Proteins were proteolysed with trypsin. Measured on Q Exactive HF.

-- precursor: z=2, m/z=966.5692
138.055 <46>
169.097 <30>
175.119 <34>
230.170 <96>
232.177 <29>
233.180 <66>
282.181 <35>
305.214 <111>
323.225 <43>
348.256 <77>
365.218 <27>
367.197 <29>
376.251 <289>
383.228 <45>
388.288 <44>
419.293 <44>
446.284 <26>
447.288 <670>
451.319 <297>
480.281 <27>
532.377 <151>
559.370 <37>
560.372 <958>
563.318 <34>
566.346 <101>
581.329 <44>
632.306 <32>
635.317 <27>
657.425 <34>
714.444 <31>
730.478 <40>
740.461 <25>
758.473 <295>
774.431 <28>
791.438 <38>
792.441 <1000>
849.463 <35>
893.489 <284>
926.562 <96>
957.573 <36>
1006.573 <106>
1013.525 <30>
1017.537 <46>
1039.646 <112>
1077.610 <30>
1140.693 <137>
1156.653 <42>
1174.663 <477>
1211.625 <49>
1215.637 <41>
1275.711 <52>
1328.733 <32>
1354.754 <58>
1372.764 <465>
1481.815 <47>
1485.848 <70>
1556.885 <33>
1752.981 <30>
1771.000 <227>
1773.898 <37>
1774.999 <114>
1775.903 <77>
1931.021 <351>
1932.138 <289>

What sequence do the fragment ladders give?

In neutral form, the 2+ precursor at m/z 966.5692 has a mass of 1931.124 Da.

Here is the y series, read from the C-terminus and starting from water plus a proton (19.018):
y1 451.319: +432.301 = K(+304.21)
y2 566.346: +115.027 = D
y4 792.441: +226.095 = maybe E + P; order not shown
y5 893.489: +101.048 = T
y6 1006.573: +113.084 = L/I
y7 1077.610: +71.037 = A
y8 1174.663: +97.053 = P
y9 1275.711: +101.048 = T
y10 1372.764: +97.053 = P
y11 1485.848: +113.084 = L/I
y12 1556.885: +71.037 = A
MH+ exceeds the last y ion by 375.25, corresponding to A with the terminal +304.21

The b-ion series, read from the N-terminus, with a start of 1.007 (one proton):
b1 376.251: +375.244 = A with the terminal +304.21
b2 447.288: +71.037 = A
b3 560.372: +113.084 = L/I
b4 657.425: +97.053 = P
b5 758.473: +101.048 = T
b7 926.562: +168.089 = maybe A + P; order not shown
b8 1039.646: +113.084 = L/I
b9 1140.693: +101.047 = T
b(n) 1481.815: +341.122 = a gap (residues unknown)
From the final b ion to the full peptide (MH+, water subtracted): 432.31 = K(+304.21)

Putting the steps together: [TMTpro]-AALPTPALT{226.095}DK[TMTpro]. This is not a full sequence. Leu and Ile weigh the same, so both are written L.

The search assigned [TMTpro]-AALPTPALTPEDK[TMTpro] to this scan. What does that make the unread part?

226.095 = PE (calculated 226.095)
The whole peptide comes to 1931.122 Da, against 1931.124 measured.

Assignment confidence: 99%
What each peak is: 169.097 internal PA; 282.181 internal ALP; 305.214 tag ion; 348.256 a1; 367.197 internal PTPA; 376.251 b1; 383.228 internal ALPT; 419.293 a2; 447.288 b2; 451.319 y1; 480.281 internal PTPAL; 532.377 a3; 560.372 b3; 566.346 y2; 581.329 internal PTPALT; 657.425 b4; 730.478 a5; 740.461 b5-H2O; 758.473 b5; 774.431 y4-H2O; 792.441 y4; 893.489 y5; 926.562 b7; 1006.573 y6; 1039.646 b8; 1077.610 y7; 1140.693 b9; 1156.653 y8-H2O; 1174.663 y8; 1275.711 y9; 1354.754 y10-H2O; 1372.764 y10; 1481.815 b12; 1485.848 y11; 1556.885 y12; 1932.138 precursor